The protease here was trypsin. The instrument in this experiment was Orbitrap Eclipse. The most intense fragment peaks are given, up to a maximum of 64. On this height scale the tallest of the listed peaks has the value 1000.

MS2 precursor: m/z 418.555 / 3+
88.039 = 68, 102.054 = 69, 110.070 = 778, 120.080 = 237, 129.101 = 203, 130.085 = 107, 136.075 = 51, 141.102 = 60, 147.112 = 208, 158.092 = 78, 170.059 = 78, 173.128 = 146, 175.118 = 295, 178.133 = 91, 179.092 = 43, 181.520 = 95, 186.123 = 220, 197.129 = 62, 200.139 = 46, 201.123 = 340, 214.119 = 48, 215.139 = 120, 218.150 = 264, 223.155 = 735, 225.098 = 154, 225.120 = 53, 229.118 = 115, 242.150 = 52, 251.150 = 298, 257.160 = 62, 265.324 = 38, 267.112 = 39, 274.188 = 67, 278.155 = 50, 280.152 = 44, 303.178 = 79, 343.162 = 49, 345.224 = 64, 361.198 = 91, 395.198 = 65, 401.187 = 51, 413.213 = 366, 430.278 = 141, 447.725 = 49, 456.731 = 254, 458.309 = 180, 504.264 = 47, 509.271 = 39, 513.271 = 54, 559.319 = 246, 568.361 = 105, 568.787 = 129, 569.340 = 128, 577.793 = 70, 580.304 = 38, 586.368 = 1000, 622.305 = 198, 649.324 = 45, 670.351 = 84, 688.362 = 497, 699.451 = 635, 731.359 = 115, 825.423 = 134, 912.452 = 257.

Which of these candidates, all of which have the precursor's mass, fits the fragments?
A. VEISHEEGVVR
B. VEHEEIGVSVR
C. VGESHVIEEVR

Answer: A
Matched b and y ions stand at 12 for A, 5 for B and 3 for C.

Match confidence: 99%
Marked peaks:
175.118: y1+
274.188: y2+
430.278: y4+
559.319: y5+
688.362: y6+
825.423: y7+
413.213: y7++
912.452: y8+
456.731: y8++
513.271: y9++
577.793: y10++
229.118: b2+
158.092: y1-NH3+
257.160: y2-NH3+
670.351: y6-H2O+
447.725: y8-H2O++
504.264: y9-H2O++
568.787: y10-H2O++
201.123: a2+
102.054: imm E
110.070: imm H
Likely interfering peptide: HIQLAVR (2+, m/z 418.76): b2+ 251.150, y3+ 345.224, y4+ 458.309, y5+ 586.368, y6+ 699.451